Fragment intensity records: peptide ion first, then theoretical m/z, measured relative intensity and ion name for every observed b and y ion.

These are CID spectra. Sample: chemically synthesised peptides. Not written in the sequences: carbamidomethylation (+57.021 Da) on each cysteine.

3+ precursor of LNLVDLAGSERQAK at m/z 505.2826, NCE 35
1012.531[1] <b10>|959.527[1] <y9>|846.443[1] <y8>|796.456[1] <b8>|718.384[1] <y6>|700.878[43] <y13 2+>
684.367[2] <b13 2+>|668.398[1] <b6>|643.857[100] <y12 2+>|631.352[1] <y5>|587.315[98] <y11 2+>|584.820[1] <b11 2+>
555.314[1] <b5>|537.781[65] <y10 2+>|480.267[12] <y9 2+>|440.287[5] <b4>|388.206[4] <y7 2+>|359.696[1] <y6 2+>
346.208[1] <y3>|341.218[12] <b3>|316.180[1] <y5 2+>|251.658[1] <y4 2+>|228.134[29] <b2>|218.150[1] <y2>
147.113[1] <y1>

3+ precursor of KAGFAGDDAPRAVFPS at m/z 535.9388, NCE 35
959.495[1] <y9>|930.432[1] <b10>|844.468[1] <y8>|833.379[1] <b9>|773.430[1] <y7>|762.342[5] <b8>
750.883[1] <b15 2+>|739.357[1] <y15 2+>|702.357[100] <b14 2+>|676.378[1] <y6>|675.328[1] <y13 2+>|647.315[2] <b7>
628.823[20] <b13 2+>|579.289[1] <b12 2+>|566.275[1] <y11 2+>|543.770[1] <b11 2+>|532.288[1] <b6>|520.277[1] <y5>
480.251[1] <y9 2+>|475.266[1] <b5>|465.719[1] <b10 2+>|449.239[1] <y4>|422.737[1] <y8 2+>|417.193[1] <b9 2+>
404.229[1] <b4>|387.219[1] <y7 2+>|381.674[1] <b8 2+>|350.171[5] <y3>|257.161[1] <b3>|238.137[1] <b5 2+>
203.103[10] <y2>|200.139[1] <b2>

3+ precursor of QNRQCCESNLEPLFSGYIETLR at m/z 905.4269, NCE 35
1867.944[1] <y16>|1537.826[2] <y13>|1424.742[13] <y12>|1419.574[30] <b11>|1295.699[100] <y11>|1293.607[1] <y21 2+>
1290.531[7] <b10>|1270.581[8] <b21 2+>|1236.586[11] <y20 2+>|1214.039[6] <b20 2+>|1198.647[7] <y10>|1177.447[2] <b9>
1163.515[8] <b19 2+>|1158.535[6] <y19 2+>|1098.994[9] <b18 2+>|1094.506[4] <y18 2+>|1085.563[30] <y9>|1063.404[13] <b8>
1014.491[10] <y17 2+>|976.372[8] <b7>|960.920[7] <b16 2+>|938.494[30] <y8>|934.475[4] <y16 2+>|932.409[23] <b15 2+>
851.462[36] <y7>|847.330[6] <b6>|826.438[8] <y14 2+>|794.441[11] <y6>|769.417[14] <y13 2+>|758.817[11] <b12 2+>
712.875[8] <y12 2+>|710.291[97] <b11 2+>|687.299[8] <b5>|648.353[97] <y11 2+>|645.769[24] <b10 2+>|631.377[21] <y5>
589.227[9] <b9 2+>|543.285[4] <y9 2+>|532.206[5] <b8 2+>|527.268[2] <b4>|518.293[9] <y4>|426.235[4] <y7 2+>
424.169[3] <b6 2+>|399.210[3] <b3>|397.724[2] <y6 2+>|389.251[8] <y3>|344.153[1] <b5 2+>|316.192[2] <y5 2+>
288.203[3] <y2>|264.138[1] <b4 2+>

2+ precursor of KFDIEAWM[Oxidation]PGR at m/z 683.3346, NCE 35
1237.567[77] <y10>|1191.550[5] <b10>|1134.529[1] <b9>|1090.499[76] <y9>|1037.476[46] <b8>|975.472[63] <y8>
890.441[29] <b7>|862.388[100] <y7>|733.345[75] <y6>|704.361[19] <b6>|662.308[57] <y5>|633.324[33] <b5>
619.287[10] <y10 2+>|596.279[4] <b10 2+>|519.242[2] <b8 2+>|504.282[21] <b4>|488.239[3] <y8 2+>|476.229[41] <y4>
445.724[2] <b7 2+>|391.198[29] <b3>|367.176[1] <y6 2+>|329.193[52] <y3>|317.166[1] <b5 2+>|276.171[12] <b2>
232.140[1] <y2>

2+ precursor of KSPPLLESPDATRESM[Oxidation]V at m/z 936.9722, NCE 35
1755.858[1] <b16>|1744.842[1] <y16>|1657.810[1] <y15>|1608.823[1] <b15>|1560.757[3] <y14>|1521.791[1] <b14>
1463.705[1] <y13>|1392.748[1] <b13>|1350.621[3] <y12>|1237.536[6] <y11>|1236.647[1] <b12>|1135.599[1] <b11>
1108.494[10] <y10>|1064.562[5] <b10>|1021.462[7] <y9>|949.535[1] <b9>|924.409[1] <y8>|878.433[1] <b16 2+>
872.925[6] <y16 2+>|852.483[2] <b8>|829.409[100] <y15 2+>|809.382[7] <y7>|804.915[1] <b15 2+>|780.882[3] <y14 2+>
765.451[3] <b7>|761.399[1] <b14 2+>|738.345[1] <y6>|732.356[1] <y13 2+>|696.878[1] <b13 2+>|637.297[3] <y5>
636.408[1] <b6>|619.272[1] <y11 2+>|568.303[1] <b11 2+>|554.751[1] <y10 2+>|523.324[1] <b5>|511.235[1] <y9 2+>
481.196[1] <y4>|475.271[1] <b9 2+>|410.240[1] <b4>|352.154[1] <y3>|313.187[1] <b3>|265.122[1] <y2>

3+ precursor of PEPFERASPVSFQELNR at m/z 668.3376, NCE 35
1714.844[1] <b15>|1344.658[1] <b12>|1247.638[1] <y11>|1197.590[1] <b11>|1176.601[1] <y10>|1110.558[1] <b10>
1089.569[1] <y9>|1011.489[1] <b9>|992.516[1] <y8>|914.437[1] <b8>|893.448[3] <y7>|888.955[100] <y15 2+>
857.925[1] <b15 2+>|840.429[1] <y14 2+>|827.405[1] <b7>|806.416[1] <y6>|801.383[1] <b14 2+>|766.894[1] <y13 2+>
756.367[1] <b6>|736.862[1] <b13 2+>|702.373[1] <y12 2+>|672.833[1] <b12 2+>|659.347[4] <y5>|624.323[1] <y11 2+>
600.266[1] <b5>|599.299[1] <b11 2+>|588.804[1] <y10 2+>|555.783[2] <b10 2+>|545.288[3] <y9 2+>|531.289[3] <y4>
506.248[1] <b9 2+>|471.224[1] <b4>|457.722[1] <b8 2+>|447.227[1] <y7 2+>|414.206[1] <b7 2+>|403.711[1] <y6 2+>
402.246[2] <y3>|330.177[1] <y5 2+>|324.155[1] <b3>|289.162[1] <y2>|266.148[1] <y4 2+>|227.103[6] <b2>

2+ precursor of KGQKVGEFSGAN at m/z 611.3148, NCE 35
1093.527[47] <y11>|1089.569[16] <b11>|1036.506[3] <y10>|1018.532[9] <b10>|961.510[25] <b9>|908.447[11] <y9>
874.478[40] <b8>|780.352[15] <y8>|727.410[43] <b7>|681.284[15] <y7>|624.262[1] <y6>|598.367[7] <b6>
547.267[5] <y11 2+>|545.288[100] <b11 2+>|541.346[35] <b5>|509.769[13] <b10 2+>|495.220[35] <y5>|481.259[14] <b9 2+>
442.277[30] <b4>|437.743[6] <b8 2+>|364.208[3] <b7 2+>|348.151[14] <y4>|314.182[11] <b3>|261.119[4] <y3>
204.098[3] <y2>|186.124[3] <b2>

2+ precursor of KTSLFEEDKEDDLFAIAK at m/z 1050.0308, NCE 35
1970.959[1] <y17>|1952.949[1] <b17>|1881.912[3] <b16>|1869.912[1] <y16>|1782.880[1] <y15>|1768.828[4] <b15>
1697.791[6] <b14>|1669.796[5] <y14>|1550.722[3] <b13>|1522.727[5] <y13>|1437.638[13] <b12>|1393.685[6] <y12>
1322.611[9] <b11>|1264.642[8] <y11>|1207.584[5] <b10>|1149.615[100] <y10>|1078.542[6] <b9>|1021.520[26] <y9>
985.983[21] <y17 2+>|976.978[17] <b17 2+>|950.447[24] <b8>|941.459[22] <b16 2+>|935.459[17] <y16 2+>|892.477[29] <y8>
891.943[2] <y15 2+>|849.399[21] <b14 2+>|835.420[8] <b7>|835.401[8] <y14 2+>|777.451[10] <y7>|761.867[2] <y13 2+>
719.323[2] <b12 2+>|706.377[5] <b6>|697.346[1] <y12 2+>|662.424[9] <y6>|661.809[1] <b11 2+>|604.296[1] <b10 2+>
577.334[2] <b5>|575.311[1] <y10 2+>|549.340[7] <y5>|511.264[1] <y9 2+>|430.266[1] <b4>|402.271[4] <y4>
331.234[2] <y3>|317.182[1] <b3>

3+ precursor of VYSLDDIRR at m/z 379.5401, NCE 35
693.309[4] <b6>|674.358[1] <y5>|578.282[1] <b5>|559.331[1] <y4>|519.272[37] <y8 2+>|463.255[1] <b4>
444.304[1] <y3>|437.741[100] <y7 2+>|394.225[2] <y6 2+>|350.171[1] <b3>|337.683[2] <y5 2+>|331.220[1] <y2>
280.169[3] <y4 2+>|263.139[18] <b2>|222.656[38] <y3 2+>|175.119[2] <y1>|166.114[1] <y2 2+>

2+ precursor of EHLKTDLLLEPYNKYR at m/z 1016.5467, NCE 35
1857.974[1] <b15>|1765.985[2] <y14>|1694.911[1] <b14>|1652.901[9] <y13>|1566.816[1] <b13>|1524.806[24] <y12>
1452.773[1] <b12>|1423.758[15] <y11>|1308.731[35] <y10>|1289.710[1] <b11>|1195.647[24] <y9>|1192.657[30] <b10>
1082.563[40] <y8>|1063.615[16] <b9>|969.479[100] <y7>|952.025[21] <y15 2+>|950.531[11] <b8>|929.491[1] <b15 2+>
883.496[28] <y14 2+>|847.959[1] <b14 2+>|840.436[95] <y6>|837.446[7] <b7>|826.954[13] <y13 2+>|783.912[1] <b13 2+>
762.906[1] <y12 2+>|743.383[2] <y5>|724.362[11] <b6>|712.383[1] <y11 2+>|654.869[1] <y10 2+>|609.336[2] <b5>
598.327[1] <y9 2+>|580.320[2] <y4>|508.288[3] <b4>|475.769[1] <b8 2+>|466.277[2] <y3>|380.193[8] <b3>
338.182[1] <y2>

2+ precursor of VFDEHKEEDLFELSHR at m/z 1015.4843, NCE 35
1855.850[8] <b15>|1783.825[2] <y14>|1718.791[4] <b14>|1668.798[1] <y13>|1631.759[14] <b13>|1539.755[8] <y12>
1518.675[16] <b12>|1402.696[55] <y11>|1389.632[16] <b11>|1274.601[89] <y10>|1242.564[16] <b10>|1145.559[43] <y9>
1129.480[52] <b9>|1016.516[1] <y8>|965.950[14] <y15 2+>|928.429[3] <b15 2+>|901.489[100] <y7>|892.416[25] <y14 2+>
885.410[13] <b7>|859.899[1] <b14 2+>|834.902[49] <y13 2+>|788.405[31] <y6>|770.381[68] <y12 2+>|759.841[1] <b12 2+>
756.367[36] <b6>|701.852[11] <y11 2+>|695.320[1] <b11 2+>|641.337[20] <y5>|628.273[32] <b5>|621.786[3] <b10 2+>
573.283[1] <y9 2+>|565.243[1] <b9 2+>|512.294[24] <y4>|491.214[2] <b4>|399.210[16] <y3>|362.171[1] <b3>
312.178[3] <y2>

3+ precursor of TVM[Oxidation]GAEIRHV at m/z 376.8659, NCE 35
781.432[1] <y7>|724.410[1] <y6>|718.344[1] <b7>|653.373[1] <y5>|605.260[1] <b6>|524.330[1] <y4>
514.271[5] <y9 2+>|506.256[2] <b9 2+>|476.217[1] <b5>|464.737[100] <y8 2+>|437.726[1] <b8 2+>|411.246[1] <y3>
405.180[1] <b4>|391.219[9] <y7 2+>|362.709[1] <y6 2+>|348.159[1] <b3>|327.190[1] <y5 2+>|262.669[7] <y4 2+>
255.145[1] <y2>|206.127[1] <y3 2+>|201.123[10] <b2>|128.076[1] <y2 2+>|118.086[1] <y1>

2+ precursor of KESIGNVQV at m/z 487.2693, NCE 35
856.452[81] <b8>|845.436[3] <y8>|728.394[100] <b7>|716.394[9] <y7>|629.362[53] <y6>|629.325[53] <b6>
516.278[31] <y5>|515.282[8] <b5>|459.256[19] <y4>|458.261[56] <b4>|428.730[95] <b8 2+>|364.701[50] <b7 2+>
345.213[37] <y3>|345.177[37] <b3>|315.166[2] <b6 2+>|258.145[7] <b2>|246.145[37] <y2>